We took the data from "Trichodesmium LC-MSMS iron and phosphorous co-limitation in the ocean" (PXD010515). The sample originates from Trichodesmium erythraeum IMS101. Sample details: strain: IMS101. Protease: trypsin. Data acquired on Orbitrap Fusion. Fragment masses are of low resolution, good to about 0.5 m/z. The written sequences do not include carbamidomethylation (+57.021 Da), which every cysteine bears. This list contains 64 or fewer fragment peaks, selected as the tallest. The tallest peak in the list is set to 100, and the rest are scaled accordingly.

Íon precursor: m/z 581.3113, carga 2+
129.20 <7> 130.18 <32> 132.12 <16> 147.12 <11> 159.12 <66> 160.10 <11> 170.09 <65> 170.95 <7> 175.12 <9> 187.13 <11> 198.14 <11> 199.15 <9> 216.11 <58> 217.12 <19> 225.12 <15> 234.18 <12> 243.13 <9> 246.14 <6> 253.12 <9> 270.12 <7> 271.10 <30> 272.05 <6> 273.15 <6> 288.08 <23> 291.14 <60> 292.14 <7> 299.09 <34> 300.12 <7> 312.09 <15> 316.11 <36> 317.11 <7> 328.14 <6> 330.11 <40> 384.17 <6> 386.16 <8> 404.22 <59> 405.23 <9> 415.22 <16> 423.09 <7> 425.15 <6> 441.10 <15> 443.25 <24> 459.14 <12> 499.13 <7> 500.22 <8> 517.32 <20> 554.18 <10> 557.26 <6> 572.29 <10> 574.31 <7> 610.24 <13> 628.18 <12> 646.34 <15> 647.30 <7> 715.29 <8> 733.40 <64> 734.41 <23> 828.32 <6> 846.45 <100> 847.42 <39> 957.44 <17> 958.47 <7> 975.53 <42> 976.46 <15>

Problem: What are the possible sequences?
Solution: {"WELSEIIGSK": "99%"}

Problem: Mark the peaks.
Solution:
  846.45 y8
  733.40 y7
  291.14 y3
  404.22 y4
  216.11 y2-H2O
  975.53 y9
  847.42 y8 iso1
  316.11 b2
  288.08 a2
  734.41 y7 iso1
  517.32 y5
  646.34 y6
  976.46 y9 iso1
  234.18 y2
  147.12 y1
  572.29 precursor-H2O++
  405.23 y4 iso1
  386.16 y4-H2O
  500.22 y5-NH3
  129.20 y1-H2O
  647.30 y6 iso1
  273.15 y3-H2O